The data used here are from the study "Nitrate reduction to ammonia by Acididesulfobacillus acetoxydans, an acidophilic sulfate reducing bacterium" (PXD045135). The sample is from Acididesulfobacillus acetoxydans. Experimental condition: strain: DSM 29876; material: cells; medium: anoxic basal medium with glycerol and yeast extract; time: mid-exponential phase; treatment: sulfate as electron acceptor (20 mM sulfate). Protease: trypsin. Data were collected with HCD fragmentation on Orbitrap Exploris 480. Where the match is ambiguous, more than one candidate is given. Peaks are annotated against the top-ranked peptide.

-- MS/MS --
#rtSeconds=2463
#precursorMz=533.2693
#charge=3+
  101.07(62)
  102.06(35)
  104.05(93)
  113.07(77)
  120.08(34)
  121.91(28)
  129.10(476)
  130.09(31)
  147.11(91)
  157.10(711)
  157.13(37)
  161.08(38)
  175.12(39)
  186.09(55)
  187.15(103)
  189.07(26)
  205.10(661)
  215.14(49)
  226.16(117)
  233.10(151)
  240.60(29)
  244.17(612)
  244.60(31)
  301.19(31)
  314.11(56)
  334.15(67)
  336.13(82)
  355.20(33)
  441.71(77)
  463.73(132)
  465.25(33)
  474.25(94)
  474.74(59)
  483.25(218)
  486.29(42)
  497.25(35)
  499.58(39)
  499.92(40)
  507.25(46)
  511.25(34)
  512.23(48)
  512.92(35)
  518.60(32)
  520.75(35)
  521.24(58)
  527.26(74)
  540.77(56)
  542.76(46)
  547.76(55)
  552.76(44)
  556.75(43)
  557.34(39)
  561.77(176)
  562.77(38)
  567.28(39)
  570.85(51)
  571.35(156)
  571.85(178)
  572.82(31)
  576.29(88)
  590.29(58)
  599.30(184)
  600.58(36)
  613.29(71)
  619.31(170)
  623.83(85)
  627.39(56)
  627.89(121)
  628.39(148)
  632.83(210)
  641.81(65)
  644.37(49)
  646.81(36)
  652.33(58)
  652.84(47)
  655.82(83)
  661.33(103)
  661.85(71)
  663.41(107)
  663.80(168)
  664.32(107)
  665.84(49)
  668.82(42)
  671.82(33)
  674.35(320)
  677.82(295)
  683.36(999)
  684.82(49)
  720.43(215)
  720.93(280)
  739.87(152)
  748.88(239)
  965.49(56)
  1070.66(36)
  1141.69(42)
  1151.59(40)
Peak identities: nothing assigned
Ranked matches: none found